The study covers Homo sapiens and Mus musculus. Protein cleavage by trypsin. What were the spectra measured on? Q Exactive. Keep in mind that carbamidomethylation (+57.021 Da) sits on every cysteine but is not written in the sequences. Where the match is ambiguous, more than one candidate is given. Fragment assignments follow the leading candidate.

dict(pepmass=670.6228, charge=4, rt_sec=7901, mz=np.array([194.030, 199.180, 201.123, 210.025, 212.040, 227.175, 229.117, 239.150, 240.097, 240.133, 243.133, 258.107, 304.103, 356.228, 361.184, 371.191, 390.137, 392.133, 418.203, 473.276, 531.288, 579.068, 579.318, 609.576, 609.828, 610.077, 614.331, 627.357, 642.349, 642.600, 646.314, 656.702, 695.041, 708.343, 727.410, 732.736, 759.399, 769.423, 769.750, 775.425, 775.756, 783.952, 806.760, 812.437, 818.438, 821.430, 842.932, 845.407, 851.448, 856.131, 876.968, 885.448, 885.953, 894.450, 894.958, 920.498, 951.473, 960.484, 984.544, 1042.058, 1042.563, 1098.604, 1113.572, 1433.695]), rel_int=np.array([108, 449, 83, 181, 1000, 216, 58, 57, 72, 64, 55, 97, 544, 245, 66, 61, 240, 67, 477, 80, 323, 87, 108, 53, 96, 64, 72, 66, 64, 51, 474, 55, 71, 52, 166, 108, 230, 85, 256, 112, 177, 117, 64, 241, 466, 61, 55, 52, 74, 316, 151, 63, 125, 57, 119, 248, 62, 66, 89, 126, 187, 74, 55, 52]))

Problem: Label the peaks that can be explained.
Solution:
* 627.357 = y_5+
* 727.410 = y_12++
* 783.952 = y_13++
* 920.498 = y_16++
* 656.702 = y_17+++
* 1042.058 = y_18++
* 695.041 = y_18+++
* 1098.604 = y_19++
* 732.736 = y_19+++
* 775.425 = y_20+++
* 818.438 = y_21+++
* 856.131 = y_22+++
* 642.349 = y_22++++
* 227.175 = b_2+
* 984.544 = b_9+
* 1113.572 = b_10+
* 199.180 = a_2+
* 371.191 = internal LEQ
* 642.600 = y_22++++ 13C
* 775.756 = y_20+++ 13C
* 1042.563 = y_18++ 13C

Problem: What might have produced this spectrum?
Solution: ILEQIDKSGELISLREEVTHLTR
Match probability: 99%
Next best: -